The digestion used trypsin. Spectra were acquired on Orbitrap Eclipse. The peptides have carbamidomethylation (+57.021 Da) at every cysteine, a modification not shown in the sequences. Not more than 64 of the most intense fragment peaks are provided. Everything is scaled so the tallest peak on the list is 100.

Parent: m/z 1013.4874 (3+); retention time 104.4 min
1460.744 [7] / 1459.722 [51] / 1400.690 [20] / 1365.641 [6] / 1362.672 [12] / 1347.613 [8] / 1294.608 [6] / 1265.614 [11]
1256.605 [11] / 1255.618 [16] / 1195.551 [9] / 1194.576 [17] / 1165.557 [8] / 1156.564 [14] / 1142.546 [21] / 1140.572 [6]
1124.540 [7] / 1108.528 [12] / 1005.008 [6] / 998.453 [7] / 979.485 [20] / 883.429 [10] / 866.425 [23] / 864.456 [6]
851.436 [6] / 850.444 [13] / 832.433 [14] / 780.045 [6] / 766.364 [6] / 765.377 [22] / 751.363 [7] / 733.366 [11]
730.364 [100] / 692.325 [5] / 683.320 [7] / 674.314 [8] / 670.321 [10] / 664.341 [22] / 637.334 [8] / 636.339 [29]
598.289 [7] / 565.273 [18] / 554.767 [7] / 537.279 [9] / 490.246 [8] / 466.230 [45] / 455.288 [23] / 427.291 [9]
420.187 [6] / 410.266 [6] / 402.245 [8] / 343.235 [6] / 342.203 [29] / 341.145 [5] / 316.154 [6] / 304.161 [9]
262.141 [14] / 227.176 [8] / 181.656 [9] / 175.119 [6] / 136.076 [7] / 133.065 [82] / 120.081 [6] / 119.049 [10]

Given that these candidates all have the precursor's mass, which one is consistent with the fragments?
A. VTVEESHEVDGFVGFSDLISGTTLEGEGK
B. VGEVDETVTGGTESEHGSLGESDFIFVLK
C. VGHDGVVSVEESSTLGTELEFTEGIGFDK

Choice C, VGHDGVVSVEESSTLGTELEFTEGIGFDK. b and y ion matches: 1 for A, 0 for B and 17 for C.

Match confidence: firm, 99%
Fragment assignments:
120.08: imm(F)
262.14: y(2)
466.23: y(4)
490.25: b(10)++
537.28: a(6)
554.77: b(11)++
565.27: b(6)
598.29: b(12)++
636.34: y(6)
664.34: b(7)
683.32: b(14)-H2O++
692.33: b(14)++
733.37: b(8)-H2O
765.38: y(7)
832.43: b(9)-H2O
850.44: b(9)
866.43: y(8)
979.49: b(10)
1108.53: b(11)
1124.54: y(10)-H2O
1142.55: y(10)
1195.55: b(12)
1255.62: y(11)
1365.64: b(14)-H2O
Probable second peptide in the scan: LLDLLPPAPVDVNPPGDER [z=2] - y(1) 175.12, b(2) 227.18, y(2) 304.16, b(3) 342.20, b(4) 455.29, y(6) 670.32, y(8) 883.43, y(9) 998.45, y(11) 1194.58, y(12) 1265.61, y(13) 1362.67, y(14) 1459.72